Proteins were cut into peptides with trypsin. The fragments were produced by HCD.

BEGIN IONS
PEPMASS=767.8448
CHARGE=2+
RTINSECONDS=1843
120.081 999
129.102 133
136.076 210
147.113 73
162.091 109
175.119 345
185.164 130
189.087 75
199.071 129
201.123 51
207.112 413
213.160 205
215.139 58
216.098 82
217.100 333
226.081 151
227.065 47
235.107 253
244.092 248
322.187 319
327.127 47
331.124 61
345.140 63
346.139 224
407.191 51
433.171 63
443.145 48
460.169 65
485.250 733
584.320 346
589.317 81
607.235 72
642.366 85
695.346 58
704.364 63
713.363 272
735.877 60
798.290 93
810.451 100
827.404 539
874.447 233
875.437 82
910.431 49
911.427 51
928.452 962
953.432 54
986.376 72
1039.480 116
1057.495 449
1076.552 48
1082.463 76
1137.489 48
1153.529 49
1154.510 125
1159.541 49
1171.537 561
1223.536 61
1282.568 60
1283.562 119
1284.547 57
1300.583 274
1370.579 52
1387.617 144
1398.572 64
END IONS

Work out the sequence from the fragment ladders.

Precursor (2+) at m/z 767.8448: neutral mass 1533.675 Da.

Start at 19.018 (water plus a proton) and follow the y series from the C-terminus:
y1 175.119: +156.101 = R
y2 322.187: +147.068 = F
y3 485.250: +163.063 = Y
y4 584.320: +99.070 = V
y5 713.363: +129.043 = E
y6 827.404: +114.041 = N
y7 928.452: +101.048 = T
y8 1057.495: +129.043 = E
y9 1171.537: +114.042 = N
y10 1300.583: +129.046 = E
y11 1387.617: +87.034 = S
What remains between the final y ion and the whole peptide (MH+)? 147.07 = F

b ladder, starting at 1.007 for a proton, read from the N-terminus:
b2 235.107: +234.100 = a gap, perhaps A + Y, or F + S, or H + P
b? 607.235: +372.128 = a stretch that the mass alone does not identify

The peptide that matches is FSENETNEVYFR, with a calculated mass of 1533.674 Da.

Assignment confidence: high, 99%
Explained peaks:
| m/z | ion |
|---|---|
| 175.119 | y1 |
| 322.187 | y2 |
| 485.250 | y3 |
| 584.320 | y4 |
| 713.363 | y5 |
| 827.404 | y6 |
| 928.452 | y7 |
| 1057.495 | y8 |
| 1171.537 | y9 |
| 1300.583 | y10 |
| 1387.617 | y11 |
| 235.107 | b2 |
| 607.235 | b5 |
| 695.346 | y5-H2O |
| 911.427 | y7-NH3 |
| 1039.480 | y8-H2O |
| 1153.529 | y9-H2O |
| 1154.510 | y9-NH3 |
| 1282.568 | y10-H2O |
| 1283.562 | y10-NH3 |
| 1370.579 | y11-NH3 |
| 217.100 | b2-H2O |
| 346.139 | b3-H2O |
| 207.112 | a2 |
| 216.098 | int. TN |
| 226.081 | int. EN-H2O |
| 244.092 | int. EN |
| 327.127 | int. NET-H2O |
| 331.124 | int. SEN |
| 345.140 | int. NET |
| 460.169 | int. SENE |
| 120.081 | imm F |
| 136.076 | imm Y |